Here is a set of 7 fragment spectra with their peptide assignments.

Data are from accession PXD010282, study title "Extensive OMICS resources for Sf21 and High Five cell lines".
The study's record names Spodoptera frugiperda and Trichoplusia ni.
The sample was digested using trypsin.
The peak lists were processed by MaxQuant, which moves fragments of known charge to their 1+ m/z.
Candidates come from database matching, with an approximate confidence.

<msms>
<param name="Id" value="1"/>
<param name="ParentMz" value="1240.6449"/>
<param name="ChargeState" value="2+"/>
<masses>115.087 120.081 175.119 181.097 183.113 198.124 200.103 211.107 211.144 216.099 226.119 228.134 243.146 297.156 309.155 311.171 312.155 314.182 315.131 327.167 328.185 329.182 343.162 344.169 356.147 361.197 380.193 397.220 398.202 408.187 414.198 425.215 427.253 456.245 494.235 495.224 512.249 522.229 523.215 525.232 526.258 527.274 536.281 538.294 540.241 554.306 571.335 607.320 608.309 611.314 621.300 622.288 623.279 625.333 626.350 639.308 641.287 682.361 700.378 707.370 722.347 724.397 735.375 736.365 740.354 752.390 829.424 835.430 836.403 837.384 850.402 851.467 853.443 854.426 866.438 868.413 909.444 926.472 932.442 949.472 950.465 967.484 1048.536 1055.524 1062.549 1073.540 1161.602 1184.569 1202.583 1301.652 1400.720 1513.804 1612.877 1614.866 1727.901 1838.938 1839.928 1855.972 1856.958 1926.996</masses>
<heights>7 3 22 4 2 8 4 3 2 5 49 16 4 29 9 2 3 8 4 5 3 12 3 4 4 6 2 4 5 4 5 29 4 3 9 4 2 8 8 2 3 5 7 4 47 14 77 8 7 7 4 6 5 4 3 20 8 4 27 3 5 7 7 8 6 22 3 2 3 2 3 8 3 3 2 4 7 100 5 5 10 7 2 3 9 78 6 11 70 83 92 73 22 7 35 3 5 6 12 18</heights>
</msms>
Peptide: LNTPQAQDVIVVEFPEEPLWR
How sure: secure
Could also be: none
Modified residues: none
Calculated mass: 2479.2747 Da
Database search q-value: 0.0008
Precursor neutral mass: 2479.275 Da
Residues whose order the peaks leave open: L1-N2, P4-Q5, P18-L19
Annotation: y1 at 175.119, y2 at 361.197, y4 at 571.335, y5 at 700.378, y6 at 829.424, y7 at 926.472, y8 at 1073.540, y9 at 1202.583, y10 at 1301.652, y11 at 1400.720, y12 at 1513.804, y13 at 1612.877, y14 at 1727.901, y15 at 1855.972, y16 at 1926.996, b2 at 228.134, b3 at 329.182, b6 at 625.333, b8 at 868.413, b9 at 967.484, y2-NH3 at 344.169, y4-NH3 at 554.306, y5-H2O at 682.361, y7-NH3 at 909.444, y8-H2O at 1055.524, y9-H2O at 1184.569, y15-NH3 at 1838.938, b2-NH3 at 211.107, b3-H2O at 311.171, b3-NH3 at 312.155, b5-H2O at 536.281, b6-H2O at 607.320, b6-NH3 at 608.309, b7-H2O at 735.375, b7-NH3 at 736.365, b8-H2O at 850.402, b9-H2O at 949.472, b9-NH3 at 950.465, b10-H2O at 1062.549, PQ-CO internal at 198.124, QA internal at 200.103, PL internal at 211.144, NT internal at 216.099, PQ internal at 226.119, PQA internal at 297.156, TPQ-H2O internal at 309.155, AQD internal at 315.131, TPQ internal at 327.167, DVI internal at 328.185, QDV internal at 343.162, PEE internal at 356.147, TPQA internal at 398.202, AQDV internal at 414.198, PQAQ internal at 425.215, DVIV internal at 427.253, QDVI internal at 456.245, PQAQD internal at 540.241, PQAQDV internal at 639.308, F immonium at 120.081, y15-NH3 isotope at 1839.928

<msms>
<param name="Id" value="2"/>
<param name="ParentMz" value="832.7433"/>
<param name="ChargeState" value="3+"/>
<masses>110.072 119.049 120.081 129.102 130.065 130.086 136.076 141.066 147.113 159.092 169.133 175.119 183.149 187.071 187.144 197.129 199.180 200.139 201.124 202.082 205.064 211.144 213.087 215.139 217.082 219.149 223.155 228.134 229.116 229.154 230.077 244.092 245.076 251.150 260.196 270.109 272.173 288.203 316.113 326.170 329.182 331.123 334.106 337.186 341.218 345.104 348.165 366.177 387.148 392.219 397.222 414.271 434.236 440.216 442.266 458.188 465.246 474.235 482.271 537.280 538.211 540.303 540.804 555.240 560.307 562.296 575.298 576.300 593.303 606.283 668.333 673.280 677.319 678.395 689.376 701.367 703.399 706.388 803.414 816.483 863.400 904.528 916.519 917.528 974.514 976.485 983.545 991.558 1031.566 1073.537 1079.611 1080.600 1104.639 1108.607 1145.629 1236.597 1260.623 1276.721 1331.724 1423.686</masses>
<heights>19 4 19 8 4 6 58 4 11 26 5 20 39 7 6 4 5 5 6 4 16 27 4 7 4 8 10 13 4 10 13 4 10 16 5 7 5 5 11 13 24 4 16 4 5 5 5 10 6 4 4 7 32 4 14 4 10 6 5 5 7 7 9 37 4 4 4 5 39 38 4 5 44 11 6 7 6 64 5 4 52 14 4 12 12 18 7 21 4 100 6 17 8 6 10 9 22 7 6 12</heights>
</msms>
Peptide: HIDVQLPLDNDYPLWAGDTSAR
How sure: secure
Could also be: none
Modified residues: none
Calculated mass: 2495.2081 Da
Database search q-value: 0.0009
Precursor neutral mass: 2495.208 Da
Residues whose order the peaks leave open: H1-I2, P7-L8, D9-D11, G17-D18, T19-A21
Annotation: y1 at 175.119, y4 at 434.236, y6 at 606.283, y7 at 677.319, y8 at 863.400, y9 at 976.485, y10 at 1073.537, y11 at 1236.597, b2 at 251.150, b3 at 366.177, b4 at 465.246, b5 at 593.303, b6 at 706.388, b8 at 916.519, b11 at 1260.623, b12 at 1423.686, b3-H2O at 348.165, b5-H2O at 575.298, a2 at 223.155, a6 at 678.395, LP-CO internal at 183.149, VQ-CO internal at 200.139, DN-CO internal at 202.082, LP internal at 211.144, DT internal at 217.082, VQ internal at 228.134, DN internal at 230.077, AGD internal at 244.092, PLD internal at 326.170, VQL internal at 341.218, DND internal at 345.104, PLW internal at 397.222, PLDN internal at 440.216, LDND internal at 458.188, PLDND internal at 555.240, H immonium at 110.072, Y immonium at 136.076, W immonium at 159.092

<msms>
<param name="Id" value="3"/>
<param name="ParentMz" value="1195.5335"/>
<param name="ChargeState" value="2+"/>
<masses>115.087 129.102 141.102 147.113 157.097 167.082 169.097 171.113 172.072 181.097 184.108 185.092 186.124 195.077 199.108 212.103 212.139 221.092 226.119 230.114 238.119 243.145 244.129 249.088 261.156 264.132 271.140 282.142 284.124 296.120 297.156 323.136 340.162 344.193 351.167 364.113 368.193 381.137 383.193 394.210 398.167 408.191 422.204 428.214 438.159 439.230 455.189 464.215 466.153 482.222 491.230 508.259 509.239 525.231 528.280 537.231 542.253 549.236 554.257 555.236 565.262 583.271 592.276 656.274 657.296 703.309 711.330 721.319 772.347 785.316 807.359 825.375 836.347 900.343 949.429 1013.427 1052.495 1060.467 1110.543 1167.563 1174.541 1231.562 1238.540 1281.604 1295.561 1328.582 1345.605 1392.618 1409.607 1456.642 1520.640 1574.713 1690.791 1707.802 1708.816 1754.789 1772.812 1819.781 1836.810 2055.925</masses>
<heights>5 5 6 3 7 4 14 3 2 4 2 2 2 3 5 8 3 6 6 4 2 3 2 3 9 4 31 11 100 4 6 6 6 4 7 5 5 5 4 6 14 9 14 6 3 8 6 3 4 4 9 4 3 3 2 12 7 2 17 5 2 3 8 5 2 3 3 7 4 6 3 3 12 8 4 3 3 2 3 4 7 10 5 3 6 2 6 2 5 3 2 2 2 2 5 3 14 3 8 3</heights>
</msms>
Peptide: VGNPADPTTQNGPQIDETM[Oxidation]M[Oxidation]NK
How sure: secure
Could also be: none
Modified residues: oxidation on M19 and oxidation on M20
Calculated mass: 2389.0526 Da
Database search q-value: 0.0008
Precursor neutral mass: 2389.052 Da
Residues whose order the peaks leave open: V1-G2, P7-Q10, P13-Q14, T18-M19
Annotation: y1 at 147.113, y2 at 261.156, y3 at 408.191, y5 at 656.274, y6 at 785.316, y7 at 900.343, y8 at 1013.427, y10 at 1238.540, y11 at 1295.561, y12 at 1409.607, y16 at 1836.810, y19^2 at 1060.467, b2 at 157.097, b3 at 271.140, b4 at 368.193, b5 at 439.230, b6 at 554.257, y2-NH3 at 244.129, y3-CH4SO at 344.193, y4-CH4SO at 491.230, y5-CH4SO at 592.276, y6-CH4SO at 721.319, y7-CH4SO at 836.347, y8-CH4SO at 949.429, y10-CH4SO at 1174.541, y12-CH4SO at 1345.605, y13-NH3 at 1520.640, y14-CH4SO at 1574.713, y16-CH4SO at 1772.812, y16-NH3 at 1819.781, y19-CH4SO at 2055.925, b4-NH3 at 351.167, b5-NH3 at 422.204, b6-NH3 at 537.231, b13-H2O at 1231.562, a2 at 129.102, a3 at 243.145, PAD internal at 284.124, GNPA internal at 340.162, NPAD internal at 398.167, PTTQ internal at 428.214, PADPT internal at 482.222, PTTQN internal at 542.253, PQIDE internal at 583.271

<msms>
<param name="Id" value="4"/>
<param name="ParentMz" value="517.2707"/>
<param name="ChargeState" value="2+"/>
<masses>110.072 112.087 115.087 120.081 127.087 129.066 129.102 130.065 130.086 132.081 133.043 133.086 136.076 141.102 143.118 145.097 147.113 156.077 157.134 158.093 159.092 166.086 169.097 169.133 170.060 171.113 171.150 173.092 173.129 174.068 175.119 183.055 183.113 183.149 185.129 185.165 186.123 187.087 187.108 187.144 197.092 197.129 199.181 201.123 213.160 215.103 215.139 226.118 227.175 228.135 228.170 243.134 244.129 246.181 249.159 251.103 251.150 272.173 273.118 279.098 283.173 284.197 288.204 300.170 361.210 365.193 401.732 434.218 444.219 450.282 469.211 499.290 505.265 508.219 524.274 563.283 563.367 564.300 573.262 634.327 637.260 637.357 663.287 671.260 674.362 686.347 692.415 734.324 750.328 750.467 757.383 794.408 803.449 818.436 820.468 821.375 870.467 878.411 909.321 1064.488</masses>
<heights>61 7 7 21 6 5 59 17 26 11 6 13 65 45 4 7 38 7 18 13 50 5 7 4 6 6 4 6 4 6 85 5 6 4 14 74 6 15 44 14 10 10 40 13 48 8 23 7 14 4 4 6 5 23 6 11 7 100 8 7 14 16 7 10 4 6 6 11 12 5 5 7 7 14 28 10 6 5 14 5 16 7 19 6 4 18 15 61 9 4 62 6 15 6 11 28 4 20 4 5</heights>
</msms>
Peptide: VLALEAM[Oxidation]DR
How sure: secure
Could also be: none
Modified residues: oxidation on M7
Calculated mass: 1032.5274 Da
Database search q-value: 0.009
Precursor neutral mass: 1032.527 Da
Residues whose order the peaks leave open: V1-L2, A6-D8
Annotation: y1 at 175.119, y4 at 508.219, y5 at 637.260, y7 at 821.375, b2 at 213.160, b3 at 284.197, y1-NH3 at 158.093, y2-NH3 at 273.118, y4-CH4SO at 444.219, y5-CH4SO at 573.262, y6-CH4SO at 686.347, y7-CH4SO at 757.383, y8-CH4SO at 870.467, a2 at 185.165, R-NH3 immonium at 112.087

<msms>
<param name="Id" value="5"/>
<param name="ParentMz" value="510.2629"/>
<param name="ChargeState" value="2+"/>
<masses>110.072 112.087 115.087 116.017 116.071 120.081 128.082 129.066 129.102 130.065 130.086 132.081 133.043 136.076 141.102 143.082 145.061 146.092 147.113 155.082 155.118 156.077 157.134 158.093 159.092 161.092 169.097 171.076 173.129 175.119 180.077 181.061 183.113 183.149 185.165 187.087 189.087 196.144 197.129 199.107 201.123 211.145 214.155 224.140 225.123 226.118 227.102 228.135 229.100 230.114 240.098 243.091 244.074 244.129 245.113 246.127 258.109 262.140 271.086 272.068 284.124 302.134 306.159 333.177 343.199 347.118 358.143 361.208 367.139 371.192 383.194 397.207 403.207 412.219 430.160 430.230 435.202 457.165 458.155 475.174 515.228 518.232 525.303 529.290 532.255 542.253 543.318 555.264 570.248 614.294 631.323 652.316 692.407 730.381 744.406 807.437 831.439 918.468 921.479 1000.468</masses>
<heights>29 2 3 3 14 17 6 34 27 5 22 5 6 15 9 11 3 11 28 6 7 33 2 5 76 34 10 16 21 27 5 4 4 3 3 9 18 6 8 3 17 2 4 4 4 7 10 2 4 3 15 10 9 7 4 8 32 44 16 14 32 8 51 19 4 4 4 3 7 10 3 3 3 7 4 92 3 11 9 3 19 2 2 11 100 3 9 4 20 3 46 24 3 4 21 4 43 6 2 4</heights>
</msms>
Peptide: TSSIVPEMR
How sure: secure
Could also be: none
Modified residues: none
Calculated mass: 1018.5117 Da
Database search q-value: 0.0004
Precursor neutral mass: 1018.511 Da
Residues whose order the peaks leave open: none
Annotation: y1 at 175.119, y2 at 306.159, y3 at 435.202, y4 at 532.255, y5 at 631.323, y6 at 744.406, y7 at 831.439, y8 at 918.468, b2 at 189.087, y1-NH3 at 158.093, y4-NH3 at 515.228, y5-NH3 at 614.294, b2-H2O at 171.076, b3-H2O at 258.109, b4-H2O at 371.192, a2 at 161.092, PEM internal at 358.143, R-NH3 immonium at 112.087

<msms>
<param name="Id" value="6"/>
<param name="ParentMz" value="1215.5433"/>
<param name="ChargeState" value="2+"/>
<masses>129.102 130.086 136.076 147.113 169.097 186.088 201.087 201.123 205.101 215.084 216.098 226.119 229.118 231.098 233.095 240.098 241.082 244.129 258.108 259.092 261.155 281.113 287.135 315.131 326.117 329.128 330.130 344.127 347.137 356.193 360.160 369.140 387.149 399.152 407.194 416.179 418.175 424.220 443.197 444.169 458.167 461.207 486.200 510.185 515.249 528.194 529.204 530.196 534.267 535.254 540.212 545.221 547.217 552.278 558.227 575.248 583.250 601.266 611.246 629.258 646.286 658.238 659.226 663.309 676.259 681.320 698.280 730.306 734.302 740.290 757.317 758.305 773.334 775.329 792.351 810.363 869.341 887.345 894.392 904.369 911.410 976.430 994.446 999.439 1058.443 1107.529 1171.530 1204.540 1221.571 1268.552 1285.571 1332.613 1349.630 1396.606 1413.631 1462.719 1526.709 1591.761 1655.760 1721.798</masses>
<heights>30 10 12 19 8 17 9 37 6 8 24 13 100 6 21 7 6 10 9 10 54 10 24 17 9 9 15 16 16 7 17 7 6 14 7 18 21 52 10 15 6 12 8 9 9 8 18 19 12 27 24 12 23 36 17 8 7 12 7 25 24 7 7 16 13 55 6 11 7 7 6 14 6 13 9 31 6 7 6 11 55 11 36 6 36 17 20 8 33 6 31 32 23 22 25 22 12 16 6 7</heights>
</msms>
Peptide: VEMTNAEEIQNLM[Oxidation]TEEQYNK
How sure: secure
Could also be: none
Modified residues: oxidation on M13
Calculated mass: 2429.0727 Da
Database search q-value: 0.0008
Precursor neutral mass: 2429.072 Da
Residues whose order the peaks leave open: V1-E2
Annotation: y1 at 147.113, y2 at 261.155, y3 at 424.220, y4 at 552.278, y5 at 681.320, y6 at 810.363, y7 at 911.410, y8 at 1058.443, y9 at 1171.530, y10 at 1285.571, y11 at 1413.631, y12 at 1526.709, y13 at 1655.760, b2 at 229.118, b3 at 360.160, b4 at 461.207, b5 at 575.248, b6 at 646.286, b7 at 775.329, b8 at 904.369, y1-H2O at 129.102, y1-NH3 at 130.086, y2-NH3 at 244.129, y3-NH3 at 407.194, y4-H2O at 534.267, y4-NH3 at 535.254, y5-H2O at 663.309, y6-H2O at 792.351, y7-NH3 at 894.392, y8-CH4SO at 994.446, y9-CH4SO at 1107.529, y10-CH4SO at 1221.571, y10-NH3 at 1268.552, y11-CH4SO at 1349.630, y11-NH3 at 1396.606, y12-CH4SO at 1462.719, y13-CH4SO at 1591.761, y16-H2O^2 at 976.430, b4-H2O at 443.197, b5-NH3 at 558.227, b6-NH3 at 629.258, b7-H2O at 757.317, b7-NH3 at 758.305, b8-NH3 at 887.345, b9-H2O at 999.439, a2 at 201.123, NA internal at 186.088, AE internal at 201.087, MT-CO internal at 205.101, MT-H2O internal at 215.084, TN internal at 216.098, TE internal at 231.098, MT internal at 233.095, EQ-H2O internal at 240.098, EE-H2O internal at 241.082, EQ internal at 258.108, EE internal at 259.092, TNA internal at 287.135, NAE internal at 315.131, MTN-H2O internal at 329.128, AEE internal at 330.130, MTN internal at 347.137, IQN internal at 356.193, EEQ-H2O internal at 369.140, EEQ internal at 387.149, TNAE internal at 416.179, MTNA internal at 418.175, Y immonium at 136.076

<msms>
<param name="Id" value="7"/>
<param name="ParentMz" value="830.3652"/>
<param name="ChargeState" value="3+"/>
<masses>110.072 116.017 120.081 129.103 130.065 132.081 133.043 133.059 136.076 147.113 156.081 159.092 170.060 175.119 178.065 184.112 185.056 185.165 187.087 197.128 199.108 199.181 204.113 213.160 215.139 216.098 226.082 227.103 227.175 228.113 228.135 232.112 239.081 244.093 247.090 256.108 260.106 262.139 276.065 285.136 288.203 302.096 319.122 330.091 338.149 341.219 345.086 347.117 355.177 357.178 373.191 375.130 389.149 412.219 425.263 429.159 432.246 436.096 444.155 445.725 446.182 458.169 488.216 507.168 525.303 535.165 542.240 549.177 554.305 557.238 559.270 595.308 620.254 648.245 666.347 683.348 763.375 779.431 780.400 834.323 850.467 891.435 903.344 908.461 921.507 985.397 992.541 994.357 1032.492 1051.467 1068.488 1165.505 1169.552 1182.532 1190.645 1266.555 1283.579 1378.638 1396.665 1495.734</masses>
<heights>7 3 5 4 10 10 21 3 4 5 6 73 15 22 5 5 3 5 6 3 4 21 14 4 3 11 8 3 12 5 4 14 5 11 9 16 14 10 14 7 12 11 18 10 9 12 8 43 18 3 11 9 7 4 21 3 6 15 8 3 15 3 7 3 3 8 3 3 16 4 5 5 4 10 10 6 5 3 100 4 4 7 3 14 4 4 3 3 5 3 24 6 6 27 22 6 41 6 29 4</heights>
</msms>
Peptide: WC[Carbamidomethyl]VLC[Carbamidomethyl]DC[Carbamidomethyl]VLTNC[Carbamidomethyl]QPEEHLR
How sure: secure
Could also be: none
Modified residues: carbamidomethylation on C2, carbamidomethylation on C5, carbamidomethylation on C7 and carbamidomethylation on C12
Calculated mass: 2488.0756 Da
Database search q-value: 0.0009
Precursor neutral mass: 2488.074 Da
Residues whose order the peaks leave open: W1-C2, C5-D6
Annotation: y1 at 175.119, y2 at 288.203, y3 at 425.263, y4 at 554.305, y5 at 683.348, y6 at 780.400, y7 at 908.461, y8 at 1068.488, y9 at 1182.532, y10 at 1283.579, y11 at 1396.665, y12 at 1495.734, b2 at 347.117, b3 at 446.182, b4 at 559.270, b6 at 834.323, b7 at 994.357, y6-NH3 at 763.375, y7-NH3 at 891.435, y7-H2O^2 at 445.725, y8-NH3 at 1051.467, y9-NH3 at 1165.505, y10-NH3 at 1266.555, a2 at 319.122, VL-CO internal at 185.165, LT-H2O internal at 197.128, PE-CO internal at 199.108, VL internal at 213.160, LT internal at 215.139, TN internal at 216.098, PE internal at 227.103, C[Carbamidomethyl]V-CO internal at 232.112, C[Carbamidomethyl]V internal at 260.106, C[Carbamidomethyl]D internal at 276.065, C[Carbamidomethyl]VL internal at 373.191, LC[Carbamidomethyl]D internal at 389.149, C[Carbamidomethyl]DC[Carbamidomethyl] internal at 436.096, VLC[Carbamidomethyl]D internal at 488.216, C[Carbamidomethyl]DC[Carbamidomethyl]V internal at 535.165, LC[Carbamidomethyl]DC[Carbamidomethyl] internal at 549.177, H immonium at 110.072, C(cam) immonium at 133.043, W immonium at 159.092